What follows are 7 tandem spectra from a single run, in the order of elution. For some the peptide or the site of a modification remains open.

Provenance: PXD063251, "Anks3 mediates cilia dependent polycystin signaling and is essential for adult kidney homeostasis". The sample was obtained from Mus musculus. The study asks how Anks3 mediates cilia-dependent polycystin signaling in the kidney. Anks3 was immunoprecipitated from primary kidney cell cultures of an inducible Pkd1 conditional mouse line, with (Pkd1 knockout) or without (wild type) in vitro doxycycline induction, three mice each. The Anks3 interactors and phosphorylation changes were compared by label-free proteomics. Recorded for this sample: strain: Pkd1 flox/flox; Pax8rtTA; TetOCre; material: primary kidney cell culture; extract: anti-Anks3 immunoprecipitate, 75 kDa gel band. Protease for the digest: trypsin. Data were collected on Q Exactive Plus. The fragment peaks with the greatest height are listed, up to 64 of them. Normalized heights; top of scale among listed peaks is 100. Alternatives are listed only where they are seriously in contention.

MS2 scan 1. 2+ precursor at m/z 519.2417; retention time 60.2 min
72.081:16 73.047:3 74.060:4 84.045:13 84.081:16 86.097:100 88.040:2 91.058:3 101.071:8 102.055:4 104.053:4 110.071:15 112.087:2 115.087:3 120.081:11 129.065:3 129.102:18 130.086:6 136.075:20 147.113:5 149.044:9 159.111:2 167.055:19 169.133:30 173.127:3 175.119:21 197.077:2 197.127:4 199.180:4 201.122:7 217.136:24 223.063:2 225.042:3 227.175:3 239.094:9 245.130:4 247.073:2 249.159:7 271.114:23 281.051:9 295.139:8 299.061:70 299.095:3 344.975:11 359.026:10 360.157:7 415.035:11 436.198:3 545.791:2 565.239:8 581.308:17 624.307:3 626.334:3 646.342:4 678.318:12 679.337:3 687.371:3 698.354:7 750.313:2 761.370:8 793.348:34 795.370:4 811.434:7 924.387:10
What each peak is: 84.045 [imm. E-H2O], 86.097 [imm. L/I], 88.040 [imm. D], 102.055 [imm. E], 104.053 [imm. M], 112.087 [imm. R-NH3], 175.119 [y1], 217.136 [a2], 245.130 [b2], 360.157 [b3], 436.198 [y3], 565.239 [y4], 678.318 [y5], 793.348 [y6], 924.387 [y7]
Top hit: LMDLEC[+71.0371]SR
Probability correct: 0.75
Alternative assignments: something else (prob. 0.25)

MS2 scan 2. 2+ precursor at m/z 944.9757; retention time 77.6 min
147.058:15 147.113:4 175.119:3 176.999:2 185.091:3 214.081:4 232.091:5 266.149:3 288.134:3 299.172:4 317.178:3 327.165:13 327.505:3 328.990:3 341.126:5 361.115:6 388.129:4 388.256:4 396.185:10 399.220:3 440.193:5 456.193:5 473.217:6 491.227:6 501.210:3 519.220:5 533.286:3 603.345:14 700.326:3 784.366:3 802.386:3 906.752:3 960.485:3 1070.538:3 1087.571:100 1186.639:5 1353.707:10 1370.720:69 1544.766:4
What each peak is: 147.113 [y1], 185.091 [PS internal], 214.081 [b3-H2O], 232.091 [b3], 327.165 [b4-H2O], 388.256 [y3], 491.227 [a5], 501.210 [b5-H2O], 519.220 [b5], 603.345 [y5], 784.366 [b8-H2O], 802.386 [b8], 1070.538 [y10-NH3], 1087.571 [y10], 1186.639 [y11], 1353.707 [y13-NH3], 1370.720 [y13], 1544.766 [y14]
Top hit: SGSLC[+71.0371]PSVPSNSVSQLQK
Probability correct: 0.40
Alternative assignments: something else (prob. 0.60)

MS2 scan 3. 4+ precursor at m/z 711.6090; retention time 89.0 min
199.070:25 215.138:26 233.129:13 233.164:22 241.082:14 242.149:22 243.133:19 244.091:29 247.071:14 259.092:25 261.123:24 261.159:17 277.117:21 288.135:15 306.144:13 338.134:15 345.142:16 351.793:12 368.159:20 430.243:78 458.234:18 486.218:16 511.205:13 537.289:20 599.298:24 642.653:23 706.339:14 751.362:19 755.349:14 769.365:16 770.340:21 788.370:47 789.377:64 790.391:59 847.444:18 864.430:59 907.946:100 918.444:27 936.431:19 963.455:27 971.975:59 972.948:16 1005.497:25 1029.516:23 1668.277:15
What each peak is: 215.138 [a2], 243.133 [b2], 345.142 [SEQ internal], 486.218 [b4], 599.298 [b5], 769.365 [b7-H2O], 790.391 [y7], 864.430 [y16^2+], 907.946 [y17^2+], 918.444 [y9], 963.455 [y18-NH3^2+], 971.975 [y18^2+]
Top hit: LEQDLSTIQSIQRPDAEGASEQGLEK with an M+1 precursor
Probability correct: 0.90
Molecular formula: C118H196N34O47
Cleavages seen: 8 of 25
Protein match: Protein CASP (Cux1, P70403)

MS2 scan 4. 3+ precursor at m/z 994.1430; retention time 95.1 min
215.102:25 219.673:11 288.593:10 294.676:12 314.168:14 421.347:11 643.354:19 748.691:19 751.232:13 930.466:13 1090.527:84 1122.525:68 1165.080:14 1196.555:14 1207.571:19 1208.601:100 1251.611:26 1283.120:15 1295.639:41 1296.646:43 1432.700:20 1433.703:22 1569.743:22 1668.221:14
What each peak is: 215.102 [b2], 314.168 [b3], 643.354 [y6], 1090.527 [y20-CH4SO^2+], 1122.525 [y20^2+], 1208.601 [y11], 1283.120 [y23^2+], 1295.639 [y12], 1296.646 [y12 M+1], 1432.700 [y13], 1433.703 [y13 M+1], 1569.743 [y14]
Top hit: VDVTSSFPM[+15.9949]TETVHHSPAYSFPAATQR with an M+1 precursor
Probability correct: 0.85
Alternative assignments: something else (prob. 0.15)
Molecular formula: C131H195N35O43S
Cleavages seen: 9 of 26
Protein match: DISP complex protein LRCH3 (Lrch3, Q8BVU0)

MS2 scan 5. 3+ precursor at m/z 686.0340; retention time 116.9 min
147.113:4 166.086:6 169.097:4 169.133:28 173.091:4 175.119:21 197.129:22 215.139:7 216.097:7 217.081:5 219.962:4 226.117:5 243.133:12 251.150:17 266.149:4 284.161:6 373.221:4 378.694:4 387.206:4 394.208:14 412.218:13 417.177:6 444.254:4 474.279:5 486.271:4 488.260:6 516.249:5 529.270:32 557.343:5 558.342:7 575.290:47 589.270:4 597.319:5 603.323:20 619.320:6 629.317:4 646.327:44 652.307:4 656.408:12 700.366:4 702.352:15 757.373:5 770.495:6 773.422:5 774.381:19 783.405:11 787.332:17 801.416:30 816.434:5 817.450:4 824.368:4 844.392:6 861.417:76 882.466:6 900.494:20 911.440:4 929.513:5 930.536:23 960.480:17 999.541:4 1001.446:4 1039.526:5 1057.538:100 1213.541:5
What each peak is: 169.133 [VP-CO internal], 173.091 [b2], 175.119 [y1], 197.129 [VP internal], 216.097 [SQ internal], 266.149 [PVS-H2O internal], 284.161 [PVS internal], 378.694 [y7-H2O^2+], 412.218 [PVSQ internal], 417.177 [IE[+14.0157]C[+57.0215] internal], 488.260 [y4], 516.249 [E[+14.0157]C[+57.0215]LV internal], 529.270 [y10^2+], 575.290 [y5], 589.270 [b5], 646.327 [y6], 702.352 [b6], 757.373 [y7-NH3], 773.422 [a7], 774.381 [y7], 783.405 [b7-H2O], 801.416 [b7], 844.392 [y8-NH3], 861.417 [y8], 882.466 [b8-H2O], 900.494 [b8], 960.480 [y9], 999.541 [b9], 1039.526 [y10-H2O], 1057.538 [y10]
Top hit: TAIE[+14.0157]C[+57.0215]LVVVPVSQASANQR
Probability correct: 0.85
Alternative assignments: something else (prob. 0.15)
Molecular formula: C87H150N26O29S
Cleavages seen: 13 of 18
Protein match: Probable ATP-dependent RNA helicase DHX35 (Dhx35, A2ACQ1)

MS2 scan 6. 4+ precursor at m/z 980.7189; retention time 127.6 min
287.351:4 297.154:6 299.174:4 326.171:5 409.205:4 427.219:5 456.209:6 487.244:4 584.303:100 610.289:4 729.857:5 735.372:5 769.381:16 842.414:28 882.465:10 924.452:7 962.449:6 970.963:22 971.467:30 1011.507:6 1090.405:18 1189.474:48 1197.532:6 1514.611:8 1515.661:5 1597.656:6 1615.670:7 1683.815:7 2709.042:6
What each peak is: 297.154 [PAQ internal], 326.171 [PDI internal], 427.219 [PDIT internal], 584.303 [y5], 769.381 [y7], 882.465 [y8], 1011.507 [y9], 1090.405 [b10], 1189.474 [b11], 1197.532 [b23-H2O^2+], 1615.670 [b15]
Top hit: TGDYHESEGNVPDITPLSTPDVSPAQSLELGQPPDQK with an M+1 precursor
Probability correct: 0.90
Molecular formula: C168H260N44O64
Cleavages seen: 7 of 36
Protein match: Cilia- and flagella-associated protein 97 (Cfap97, Q6ZPR1)

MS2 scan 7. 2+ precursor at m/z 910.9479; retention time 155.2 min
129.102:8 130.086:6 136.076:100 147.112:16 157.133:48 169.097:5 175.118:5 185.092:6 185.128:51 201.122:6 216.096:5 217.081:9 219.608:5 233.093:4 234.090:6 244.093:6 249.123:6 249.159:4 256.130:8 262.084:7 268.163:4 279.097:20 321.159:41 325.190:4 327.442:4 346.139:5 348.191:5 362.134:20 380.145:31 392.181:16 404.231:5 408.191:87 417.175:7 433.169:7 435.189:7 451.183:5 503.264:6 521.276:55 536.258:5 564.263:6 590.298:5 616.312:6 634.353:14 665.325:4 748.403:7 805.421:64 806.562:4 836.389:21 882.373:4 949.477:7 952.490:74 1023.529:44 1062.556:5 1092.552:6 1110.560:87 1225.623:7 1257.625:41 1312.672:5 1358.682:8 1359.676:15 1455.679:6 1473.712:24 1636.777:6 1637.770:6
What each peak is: 129.102 [y1-H2O], 130.086 [y1-NH3], 136.076 [imm. Y], 147.112 [y1], 157.133 [a2], 185.128 [b2], 201.122 [LS internal], 217.081 [DT internal], 234.090 [SC[+71.0371]-CO internal], 249.123 [TF internal], 262.084 [SC[+71.0371] internal], 279.097 [YD internal], 321.159 [y2], 348.191 [b3], 362.134 [YDT-H2O internal], 380.145 [YDT internal], 392.181 [LYD internal], 408.191 [y3], 451.183 [DTFS internal], 503.264 [y4-H2O], 521.276 [y4], 564.263 [b5], 634.353 [y5], 748.403 [y6], 805.421 [y7], 952.490 [y8], 1023.529 [y9], 1092.552 [y10-H2O], 1110.560 [y10], 1257.625 [y11], 1358.682 [y12], 1455.679 [y13-H2O], 1473.712 [y13], 1636.777 [y14], 1637.770 [y14 M+1]
Top hit: ALYDTFSAFGNILSC[+71.0371]K
Probability correct: 0.90
Molecular formula: C83H125N19O25S
Cleavages seen: 14 of 15